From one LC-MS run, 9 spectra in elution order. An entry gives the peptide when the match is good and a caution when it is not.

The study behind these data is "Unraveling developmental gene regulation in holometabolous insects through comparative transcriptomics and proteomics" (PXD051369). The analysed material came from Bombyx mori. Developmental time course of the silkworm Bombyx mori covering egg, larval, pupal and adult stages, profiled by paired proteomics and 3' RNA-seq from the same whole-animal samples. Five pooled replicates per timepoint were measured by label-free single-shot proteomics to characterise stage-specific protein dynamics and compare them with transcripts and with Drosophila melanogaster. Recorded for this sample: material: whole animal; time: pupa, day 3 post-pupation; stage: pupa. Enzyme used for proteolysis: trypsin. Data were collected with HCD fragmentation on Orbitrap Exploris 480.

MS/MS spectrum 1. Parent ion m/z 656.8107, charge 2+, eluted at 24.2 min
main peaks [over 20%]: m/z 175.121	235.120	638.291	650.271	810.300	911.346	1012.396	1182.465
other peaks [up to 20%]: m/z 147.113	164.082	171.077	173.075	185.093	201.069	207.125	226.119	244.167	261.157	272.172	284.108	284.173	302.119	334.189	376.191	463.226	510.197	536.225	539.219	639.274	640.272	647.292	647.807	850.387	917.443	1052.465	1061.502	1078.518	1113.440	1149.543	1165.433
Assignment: [+26.0157]-HAVESTAQSDNK (85%)
Calculated mass: 1311.6055 Da
Mass error: +1.0 ppm
Cleavages seen: 6 of 11
Stretches of unproven order: S5-D10
Assigned peaks: 147.113 is y1+ | 164.082 is b1+ | 207.125 is a2+ | 235.120 is b2+ | 261.157 is y2+ | 334.189 is b3+ | 463.226 is b4+ | 647.807 is parent-H2O++ | 850.387 is y8+ | 1052.465 is b10+ | 1078.518 is y10+ | 1149.543 is y11+

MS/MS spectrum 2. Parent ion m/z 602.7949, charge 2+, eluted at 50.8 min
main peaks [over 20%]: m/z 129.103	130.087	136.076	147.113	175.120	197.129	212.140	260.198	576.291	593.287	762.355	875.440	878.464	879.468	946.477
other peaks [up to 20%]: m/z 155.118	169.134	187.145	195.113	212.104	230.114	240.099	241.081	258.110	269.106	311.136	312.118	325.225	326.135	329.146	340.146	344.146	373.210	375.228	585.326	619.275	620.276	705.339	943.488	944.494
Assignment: QEALGESWQR selected as M+1 (99%)
Calculated mass: 1202.5680 Da
Cleavages seen: 6 of 9
Stretches of unproven order: Q1-E2, S7-Q9
Assigned peaks: 175.120 is y1+ | 230.114 is a2+ | 240.099 is b2-H2O+ | 241.081 is b2-NH3+ | 258.110 is b2+ | 311.136 is b3-H2O+ | 312.118 is b3-NH3+ | 329.146 is b3+ | 576.291 is y4+ | 593.287 is parent-H2O++ | 705.339 is y5+ | 762.355 is y6+ | 875.440 is y7+ | 946.477 is y8+

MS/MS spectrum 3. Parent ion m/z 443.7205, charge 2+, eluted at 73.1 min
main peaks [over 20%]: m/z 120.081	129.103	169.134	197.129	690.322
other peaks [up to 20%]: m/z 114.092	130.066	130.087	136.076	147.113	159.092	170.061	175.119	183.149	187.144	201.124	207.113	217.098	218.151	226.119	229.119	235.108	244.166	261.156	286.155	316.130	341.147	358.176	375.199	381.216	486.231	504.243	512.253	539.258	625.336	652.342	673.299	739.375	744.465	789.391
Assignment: PVWENNK (90%)
Calculated mass: 885.4345 Da
Mass error: -9.0 ppm
Cleavages seen: 6 of 6
Stretches of unproven order: none
Assigned peaks: 129.103 is y1-H2O+ | 130.087 is y1-NH3+ | 147.113 is y1+ | 159.092 is immonium W | 169.134 is a2+ | 197.129 is b2+ | 261.156 is y2+ | 286.155 is internal-VW | 316.130 is internal-WE | 358.176 is y3-NH3+ | 375.199 is y3+ | 486.231 is y4-H2O+ | 504.243 is y4+ | 512.253 is b4+ | 673.299 is y5-NH3+ | 690.322 is y5+ | 789.391 is y6+

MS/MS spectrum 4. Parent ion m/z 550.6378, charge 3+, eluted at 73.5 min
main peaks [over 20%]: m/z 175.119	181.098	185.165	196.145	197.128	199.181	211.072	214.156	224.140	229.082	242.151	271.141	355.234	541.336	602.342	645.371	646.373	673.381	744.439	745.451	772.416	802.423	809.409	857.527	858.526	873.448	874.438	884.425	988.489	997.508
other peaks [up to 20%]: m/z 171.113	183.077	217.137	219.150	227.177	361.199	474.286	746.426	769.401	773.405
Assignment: VGNLAVVLN[+0.9840]ESAHVAR (80%)
Assigned peaks: 175.119 is y1+ | 271.141 is b3+ | 769.401 is y7+ | 884.425 is y8+ | 997.508 is y9+

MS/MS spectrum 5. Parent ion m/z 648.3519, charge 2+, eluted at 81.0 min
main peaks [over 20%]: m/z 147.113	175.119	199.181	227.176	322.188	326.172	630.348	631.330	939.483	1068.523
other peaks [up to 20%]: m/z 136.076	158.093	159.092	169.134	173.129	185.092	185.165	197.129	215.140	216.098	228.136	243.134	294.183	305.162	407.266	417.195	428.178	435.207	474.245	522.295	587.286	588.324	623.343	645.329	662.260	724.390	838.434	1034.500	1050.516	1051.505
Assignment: LLETNTTDIFK selected as M+1 (99%)
Calculated mass: 1293.6816 Da
Cleavages seen: 9 of 10
Stretches of unproven order: none
Assigned peaks: 147.113 is y1+ | 199.181 is a2+ | 215.140 is internal-LE-CO | 216.098 is internal-TN | 227.176 is b2+ | 243.134 is internal-LE | 294.183 is y2+ | 407.266 is y3+ | 522.295 is y4+ | 623.343 is y5+ | 724.390 is y6+ | 838.434 is y7+ | 939.483 is y8+ | 1050.516 is y9-H2O+ | 1051.505 is y9-NH3+ | 1068.523 is y9+

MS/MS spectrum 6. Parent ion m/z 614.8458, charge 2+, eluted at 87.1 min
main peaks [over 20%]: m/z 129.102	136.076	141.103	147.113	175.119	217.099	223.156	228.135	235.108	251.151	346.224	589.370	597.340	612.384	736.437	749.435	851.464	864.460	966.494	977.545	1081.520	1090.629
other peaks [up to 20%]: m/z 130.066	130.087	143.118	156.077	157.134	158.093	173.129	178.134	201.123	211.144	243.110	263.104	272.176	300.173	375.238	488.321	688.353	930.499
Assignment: HLIDLNFTVR selected as M+1 (99%)
Calculated mass: 1226.6772 Da
Cleavages seen: 6 of 9
Stretches of unproven order: L5-F7, T8-V9
Assigned peaks: 158.093 is y1-NH3+ | 173.129 is internal-TV-CO | 175.119 is y1+ | 201.123 is internal-TV | 223.156 is a2+ | 228.135 is internal-LN | 251.151 is b2+ | 346.224 is b3-H2O+ | 375.238 is y3+ | 749.435 is y6+ | 864.460 is y7+ | 977.545 is y8+ | 1090.629 is y9+

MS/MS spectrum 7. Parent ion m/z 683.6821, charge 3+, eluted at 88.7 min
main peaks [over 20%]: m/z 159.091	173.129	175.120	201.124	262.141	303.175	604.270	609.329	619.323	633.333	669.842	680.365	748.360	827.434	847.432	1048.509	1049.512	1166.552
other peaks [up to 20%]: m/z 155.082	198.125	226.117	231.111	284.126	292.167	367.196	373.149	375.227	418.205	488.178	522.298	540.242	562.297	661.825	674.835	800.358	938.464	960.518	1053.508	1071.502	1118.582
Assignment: QFNDALELGTIVN[+0.9840]ASGDRK (90%)
Calculated mass: 2048.0174 Da
Mass error: +3.4 ppm
Cleavages seen: 6 of 18
Stretches of unproven order: Q1-L8, G9-T10, S15-K19
Assigned peaks: 373.149 is b3-NH3+ | 488.178 is b4-NH3+ | 562.297 is y5+ | 633.333 is y6+ | 748.360 is y7+ | 800.358 is b7-H2O+ | 847.432 is y8+ | 960.518 is y9+ | 1118.582 is y11+

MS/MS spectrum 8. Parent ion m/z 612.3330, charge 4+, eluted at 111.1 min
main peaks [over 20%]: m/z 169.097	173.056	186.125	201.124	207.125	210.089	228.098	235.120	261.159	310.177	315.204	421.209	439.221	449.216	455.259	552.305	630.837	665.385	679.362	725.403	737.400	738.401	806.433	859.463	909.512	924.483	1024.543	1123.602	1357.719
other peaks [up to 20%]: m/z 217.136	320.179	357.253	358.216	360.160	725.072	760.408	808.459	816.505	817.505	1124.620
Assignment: DGTGTIK[+57.0215]FLVPHVDPFILEYK (55%); alternatively [+57.0215]-DGTGTIKFLVPHVDPFILEYK (10%)
Positional isomers that this scan does not fully resolve.
Assigned peaks for the leading candidate: 173.056 is b2+ | 207.125 is internal-PH-CO | 235.120 is internal-PH | 261.159 is internal-FL | 310.177 is y2+ | 358.216 is internal-PFI | 421.209 is y3-H2O+ | 439.221 is y3+ | 449.216 is internal-PHVD | 455.259 is y7++ | 552.305 is y4+ | 630.837 is y10++ | 665.385 is y5+ | 679.362 is y11++ | 725.072 is y18+++ | 725.403 is y18+++ isotope | 760.408 is b14-H2O++ | 909.512 is y7+ | 1024.543 is y8+ | 1123.602 is y9+ | 1357.719 is y11+

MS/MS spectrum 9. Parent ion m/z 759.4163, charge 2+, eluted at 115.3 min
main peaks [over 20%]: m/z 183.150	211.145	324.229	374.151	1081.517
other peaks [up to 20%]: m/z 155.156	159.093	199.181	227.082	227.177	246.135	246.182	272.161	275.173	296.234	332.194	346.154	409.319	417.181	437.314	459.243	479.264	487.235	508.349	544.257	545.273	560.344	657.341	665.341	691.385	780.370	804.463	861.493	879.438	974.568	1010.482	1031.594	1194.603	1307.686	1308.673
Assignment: [+26.0157]-IALIAMVDWFGGAK (85%)
Calculated mass: 1516.8112 Da
Mass error: +4.5 ppm
Cleavages seen: 10 of 13
Stretches of unproven order: I1-A2, G12-K14
Assigned peaks: 159.093 is immonium W | 183.150 is a2+ | 199.181 is internal-LI-CO | 211.145 is b2+ | 227.177 is internal-LI | 275.173 is y3+ | 296.234 is a3+ | 324.229 is b3+ | 332.194 is y4+ | 409.319 is a4+ | 417.181 is internal-AMVD | 437.314 is b4+ | 479.264 is y5+ | 508.349 is b5+ | 665.341 is y6+ | 780.370 is y7+ | 879.438 is y8+ | 1010.482 is y9+ | 1081.517 is y10+ | 1194.603 is y11+ | 1307.686 is y12+